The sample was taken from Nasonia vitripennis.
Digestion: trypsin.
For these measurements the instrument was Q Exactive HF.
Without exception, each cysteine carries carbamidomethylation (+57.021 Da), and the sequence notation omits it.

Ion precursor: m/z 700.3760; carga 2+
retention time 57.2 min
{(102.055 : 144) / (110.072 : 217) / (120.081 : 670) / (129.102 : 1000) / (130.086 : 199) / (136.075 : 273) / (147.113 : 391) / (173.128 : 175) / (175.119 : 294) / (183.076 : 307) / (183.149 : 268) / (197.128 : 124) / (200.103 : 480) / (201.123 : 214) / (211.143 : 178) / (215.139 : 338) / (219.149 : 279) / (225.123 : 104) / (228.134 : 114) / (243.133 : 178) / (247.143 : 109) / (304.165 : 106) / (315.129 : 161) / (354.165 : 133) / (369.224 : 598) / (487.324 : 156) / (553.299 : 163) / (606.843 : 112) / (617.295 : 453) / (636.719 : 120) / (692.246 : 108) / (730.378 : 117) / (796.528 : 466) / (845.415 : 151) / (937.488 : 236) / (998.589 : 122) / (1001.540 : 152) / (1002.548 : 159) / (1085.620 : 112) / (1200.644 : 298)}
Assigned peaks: y_1 = 147.11, y_4 = 487.32, y_7 = 796.53, y_9 = 998.59, y_10 = 1085.62, y_11 = 1200.64, b_2 = 200.10, b_3 = 315.13, y_1-H2O = 129.10, y_1-NH3 = 130.09, b_2-NH3 = 183.08
Proposed sequence: AQDSSDPIVQIVK, probability 0.99
Monoisotopic mass: 1398.7355 Da
Error: +1.4 ppm
Protein: Nucleoporin NSP1-like C-terminal domain-containing protein (100122884, A0A7M7G8N0)
Location: 305-317
Species: Nasonia vitripennis
Neutral mass: 1398.737 Da
Stretches of unproven order: A1-Q2, S5-D6, P7-V9, Q10-V12